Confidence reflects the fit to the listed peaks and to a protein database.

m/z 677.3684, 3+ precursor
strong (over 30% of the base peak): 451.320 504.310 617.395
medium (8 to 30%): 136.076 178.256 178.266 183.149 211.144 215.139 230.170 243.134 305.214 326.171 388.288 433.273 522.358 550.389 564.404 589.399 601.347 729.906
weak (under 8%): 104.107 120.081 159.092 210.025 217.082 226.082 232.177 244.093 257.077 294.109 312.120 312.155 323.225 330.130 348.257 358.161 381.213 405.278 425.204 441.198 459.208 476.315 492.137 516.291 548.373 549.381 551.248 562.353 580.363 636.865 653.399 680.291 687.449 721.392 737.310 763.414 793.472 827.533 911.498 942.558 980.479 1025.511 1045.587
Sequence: LEDTLWAGLTDQHVK(+304.21)
Confidence in the match: 99%
Modified residues: a TMTpro tag on K15
Elemental formula: C85[13C]7H145N21[15N]2O28
Precursor mass error: +1.4 ppm
Explained intensity: 29%
Cleavages seen: 10 of 14
Protein match: 3-ketoacyl-CoA thiolase, mitochondrial (Acaa2, Q8BWT1)
Residues: 144-158
Protein's organism: Mus musculus
Neutral mass: 2029.083 Da
Marked peaks:
| m/z | ion |
|---|---|
| 451.320 | y1 |
| 550.389 | y2 |
| 305.214 | cleaved tag |
| 215.139 | a2 |
| 243.134 | b2 |
| 601.347 | y8(2+) |
| 729.906 | y10(2+) |
| 636.865 | y9(2+) |
| 687.449 | y3 |
| 516.291 | y6(2+) |
| 159.092 | Imm-W |
| 441.198 | b4-H2O |
| 358.161 | b3 |
| 721.392 | y10-NH3(2+) |
| 459.208 | b4 |

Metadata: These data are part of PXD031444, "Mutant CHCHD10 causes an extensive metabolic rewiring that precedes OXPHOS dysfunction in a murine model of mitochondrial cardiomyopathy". Organism of origin: Mus musculus. Sample conditions: material: heart. Proteins were digested with trypsin. The mass spectrometer used was Orbitrap Fusion Lumos, with HCD as the fragmentation method.